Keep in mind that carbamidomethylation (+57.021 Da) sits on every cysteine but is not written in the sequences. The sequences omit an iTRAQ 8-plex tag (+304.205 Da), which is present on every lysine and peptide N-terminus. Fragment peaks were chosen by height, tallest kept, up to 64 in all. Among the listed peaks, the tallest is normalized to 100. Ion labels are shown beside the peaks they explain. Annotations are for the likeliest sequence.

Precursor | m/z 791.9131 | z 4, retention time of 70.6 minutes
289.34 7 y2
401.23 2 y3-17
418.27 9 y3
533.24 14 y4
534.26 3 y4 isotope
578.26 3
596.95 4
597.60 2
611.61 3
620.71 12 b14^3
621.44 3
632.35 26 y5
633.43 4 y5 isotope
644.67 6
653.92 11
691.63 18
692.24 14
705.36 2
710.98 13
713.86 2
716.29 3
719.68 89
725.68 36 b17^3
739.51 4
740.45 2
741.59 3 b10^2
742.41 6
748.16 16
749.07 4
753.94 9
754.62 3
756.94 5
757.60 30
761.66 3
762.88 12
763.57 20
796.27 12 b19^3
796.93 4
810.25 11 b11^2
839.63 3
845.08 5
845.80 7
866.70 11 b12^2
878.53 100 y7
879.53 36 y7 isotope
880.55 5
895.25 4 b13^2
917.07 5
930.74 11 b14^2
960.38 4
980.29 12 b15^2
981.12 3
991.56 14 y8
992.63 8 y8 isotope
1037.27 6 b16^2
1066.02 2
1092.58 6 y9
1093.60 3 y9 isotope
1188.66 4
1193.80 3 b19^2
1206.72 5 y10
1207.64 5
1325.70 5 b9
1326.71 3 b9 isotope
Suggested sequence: SGEIVQEYDRHLGAVNTIVFVDENR (confident, 99%)
Elemental formula: C131[13C]7H218N39[15N]O45; Theoretical neutral mass: 3163.6205 Da; Precursor error: +0.9 ppm; Cleavages seen: 15 of 24

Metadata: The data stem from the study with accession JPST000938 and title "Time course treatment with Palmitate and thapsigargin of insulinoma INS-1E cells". The sample was obtained from Rattus rattus. The sample: material: INS-1E insulinoma cells; strain: INS-1E. Protein cleavage by trypsin. Fragment spectra were generated by CID and measured on LTQ Orbitrap Velos. Fragments were measured at unit resolution, so match them within 0.5 m/z.